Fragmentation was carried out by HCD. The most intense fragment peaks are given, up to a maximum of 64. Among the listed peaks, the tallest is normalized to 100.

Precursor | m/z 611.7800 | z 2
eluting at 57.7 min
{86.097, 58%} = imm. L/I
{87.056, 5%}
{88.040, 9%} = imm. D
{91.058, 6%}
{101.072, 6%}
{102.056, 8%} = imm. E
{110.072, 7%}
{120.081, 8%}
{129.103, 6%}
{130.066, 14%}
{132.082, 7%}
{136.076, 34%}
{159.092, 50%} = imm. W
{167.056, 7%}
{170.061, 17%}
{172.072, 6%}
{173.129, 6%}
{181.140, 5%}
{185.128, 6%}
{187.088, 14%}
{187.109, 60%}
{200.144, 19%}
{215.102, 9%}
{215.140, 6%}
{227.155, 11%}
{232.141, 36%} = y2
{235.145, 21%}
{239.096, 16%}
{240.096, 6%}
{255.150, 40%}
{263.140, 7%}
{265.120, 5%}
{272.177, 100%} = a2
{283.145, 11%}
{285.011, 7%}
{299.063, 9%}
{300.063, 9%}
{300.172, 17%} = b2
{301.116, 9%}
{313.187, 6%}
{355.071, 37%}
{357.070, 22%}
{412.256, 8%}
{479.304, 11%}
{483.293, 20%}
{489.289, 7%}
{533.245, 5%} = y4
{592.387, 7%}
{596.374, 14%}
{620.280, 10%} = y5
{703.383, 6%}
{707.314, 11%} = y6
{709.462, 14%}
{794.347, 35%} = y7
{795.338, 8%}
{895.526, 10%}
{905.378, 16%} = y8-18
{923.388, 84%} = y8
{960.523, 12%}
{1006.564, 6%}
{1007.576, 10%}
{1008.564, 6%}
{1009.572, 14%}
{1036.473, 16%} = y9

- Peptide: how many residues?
  Number of residues: 10.

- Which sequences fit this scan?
  1. WIESSSWDGR (prob. 0.99)

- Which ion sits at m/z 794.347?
  m/z 794.347 is due to y7, that is, the last 7 residues (SSSWDGR), charge 1+.

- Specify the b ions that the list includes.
  b2.